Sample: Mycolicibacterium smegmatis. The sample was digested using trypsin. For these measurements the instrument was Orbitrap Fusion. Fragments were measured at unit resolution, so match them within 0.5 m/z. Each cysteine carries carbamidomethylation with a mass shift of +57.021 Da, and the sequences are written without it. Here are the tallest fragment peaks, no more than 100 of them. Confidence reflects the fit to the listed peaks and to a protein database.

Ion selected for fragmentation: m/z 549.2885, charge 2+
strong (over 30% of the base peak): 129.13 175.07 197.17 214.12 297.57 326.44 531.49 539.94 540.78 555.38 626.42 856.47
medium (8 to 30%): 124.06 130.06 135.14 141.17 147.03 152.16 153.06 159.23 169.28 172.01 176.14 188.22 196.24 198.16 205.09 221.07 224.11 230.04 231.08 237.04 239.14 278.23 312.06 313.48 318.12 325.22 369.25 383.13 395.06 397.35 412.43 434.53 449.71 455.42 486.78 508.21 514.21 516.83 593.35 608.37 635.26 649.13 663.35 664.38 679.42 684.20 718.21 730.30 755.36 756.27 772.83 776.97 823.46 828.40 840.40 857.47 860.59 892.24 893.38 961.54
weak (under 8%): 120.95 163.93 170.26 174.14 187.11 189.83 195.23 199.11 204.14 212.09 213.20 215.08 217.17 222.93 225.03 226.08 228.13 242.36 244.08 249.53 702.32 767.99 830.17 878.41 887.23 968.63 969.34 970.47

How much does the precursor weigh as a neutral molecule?
The expression (m/z − 1.00728) × 2 evaluates to 1096.562 Da.

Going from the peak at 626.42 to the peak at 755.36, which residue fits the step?
Peak-to-peak difference 128.94; matches glutamate (E), residue mass 129.04.

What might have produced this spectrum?
QLTEAGHSVR (very strong, 99%)

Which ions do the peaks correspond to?
mz,ion
856.47,y(8)
175.07,y(1)
214.12,a(2)
626.42,y(6)
555.38,y(5)
539.94,parent-H2O(2+)
224.11,b(2)-H2O
857.47,y(8) iso1
755.36,y(7)
278.23,y(5)(2+)
325.22,b(3)-H2O
242.36,b(2)

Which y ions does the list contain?
y1, y5, y6, y7 and y8.

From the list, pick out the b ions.
b2.

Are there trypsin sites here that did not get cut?
It has none.